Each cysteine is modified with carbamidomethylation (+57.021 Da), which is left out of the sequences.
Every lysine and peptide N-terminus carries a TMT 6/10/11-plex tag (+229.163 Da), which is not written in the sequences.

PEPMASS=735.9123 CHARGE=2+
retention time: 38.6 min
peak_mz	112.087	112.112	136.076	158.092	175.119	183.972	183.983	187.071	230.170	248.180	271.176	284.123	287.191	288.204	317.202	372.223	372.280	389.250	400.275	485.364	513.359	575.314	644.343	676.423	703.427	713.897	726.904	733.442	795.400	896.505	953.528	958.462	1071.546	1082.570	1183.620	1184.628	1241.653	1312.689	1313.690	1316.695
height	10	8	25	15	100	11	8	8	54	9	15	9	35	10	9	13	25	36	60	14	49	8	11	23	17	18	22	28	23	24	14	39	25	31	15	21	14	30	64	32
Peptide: GLIYGYGETLR (confidence 99%)
Calculated mass: 1469.8081 Da | Share of listed intensity explained: 76% | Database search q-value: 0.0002 | Species: Oceanidesulfovibrio marinus | Measured neutral mass: 1469.810 Da | Residues whose order the peaks leave open: none
Labelled peaks:
y1 175.119
y2 288.204
y3 389.250
y5 575.314
y7 795.400
y8 958.462
y9 1071.546
y10 1184.628
b1 287.191
b2 400.275
b3 513.359
b4 676.423
b5 733.442
b6 896.505
b7 953.528
b8 1082.570
b9 1183.620
y1-NH3 158.092
y2-NH3 271.176
y3-NH3 372.223
a2 372.280
a3 485.364
parent-H2O²⁺ 726.904
internal GE 187.071
immonium R-NH3 112.087
immonium Y 136.076
tag ion 230.170

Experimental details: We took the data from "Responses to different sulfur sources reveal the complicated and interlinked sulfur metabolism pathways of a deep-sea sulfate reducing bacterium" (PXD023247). Species sampled: Oceanidesulfovibrio marinus. Conditions of this sample: run type: fraction series; strain: CS1; material: cells. The enzyme used for digestion was trypsin. Fragment spectra were generated by HCD and measured on Q Exactive Plus.